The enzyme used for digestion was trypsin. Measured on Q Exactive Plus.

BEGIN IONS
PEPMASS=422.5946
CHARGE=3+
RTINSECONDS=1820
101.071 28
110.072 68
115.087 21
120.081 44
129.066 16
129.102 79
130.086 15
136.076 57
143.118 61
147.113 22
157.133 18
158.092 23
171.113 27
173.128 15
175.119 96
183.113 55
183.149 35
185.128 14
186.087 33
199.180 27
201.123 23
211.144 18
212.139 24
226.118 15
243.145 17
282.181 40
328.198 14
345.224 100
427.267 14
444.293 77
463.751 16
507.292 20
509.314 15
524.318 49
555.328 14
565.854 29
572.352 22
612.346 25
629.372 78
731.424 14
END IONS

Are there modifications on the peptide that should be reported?
No, none to report.

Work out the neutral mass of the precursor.
From (m/z − 1.00728) × 3 we get 1264.762 Da.

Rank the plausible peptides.
NKPIALGQVGIR (0.98)

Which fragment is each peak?
* 101.071 = immonium Q
* 143.118 = internal-LG-28
* 157.133 = internal-IA-28
* 158.092 = y1-17
* 171.113 = internal-LG
* 175.119 = y1
* 183.149 = internal-PI-28
* 185.128 = internal-IA
* 186.087 = internal-GQ
* 211.144 = internal-PI
* 226.118 = b2-17
* 243.145 = b2
* 282.181 = internal-PIA
* 328.198 = y3-17
* 345.224 = y3
* 427.267 = y4-17
* 444.293 = y4
* 507.292 = b5-17
* 524.318 = b5
* 555.328 = y5-17
* 572.352 = y5
* 612.346 = y6-17
* 629.372 = y6